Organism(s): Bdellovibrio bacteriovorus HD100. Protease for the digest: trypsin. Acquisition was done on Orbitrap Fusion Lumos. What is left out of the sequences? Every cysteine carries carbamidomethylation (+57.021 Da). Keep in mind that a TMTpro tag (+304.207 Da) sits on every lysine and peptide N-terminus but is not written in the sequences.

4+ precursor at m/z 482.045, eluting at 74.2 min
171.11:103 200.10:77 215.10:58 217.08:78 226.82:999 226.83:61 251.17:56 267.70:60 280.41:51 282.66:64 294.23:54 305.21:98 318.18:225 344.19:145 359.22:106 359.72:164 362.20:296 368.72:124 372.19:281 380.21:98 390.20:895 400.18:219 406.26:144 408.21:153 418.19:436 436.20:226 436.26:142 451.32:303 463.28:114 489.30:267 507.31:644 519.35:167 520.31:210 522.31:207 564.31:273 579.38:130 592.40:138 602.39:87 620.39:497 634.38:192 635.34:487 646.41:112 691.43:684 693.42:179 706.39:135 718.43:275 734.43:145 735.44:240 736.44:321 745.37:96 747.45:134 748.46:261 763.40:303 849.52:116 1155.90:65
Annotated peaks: 451.32 [y1 +K], 579.38 [y2 +Q], 693.42 [y3 +N], 406.26 [b1 +T], 507.31 [b2 +T], 620.39 [b3 +I], 691.43 [b4 +A], 489.30 [b2-H2O], 602.39 [b3-H2O], 592.40 [a3], 305.21 [tag ion]
Putative peptide: TTIAVDTIINQK
ID confidence: confident, 99%
Next best: none close
Explained intensity: 26%
Cleavages seen: 7 of 11
Organism: Bdellovibrio bacteriovorus
Measured neutral mass: 1924.151 Da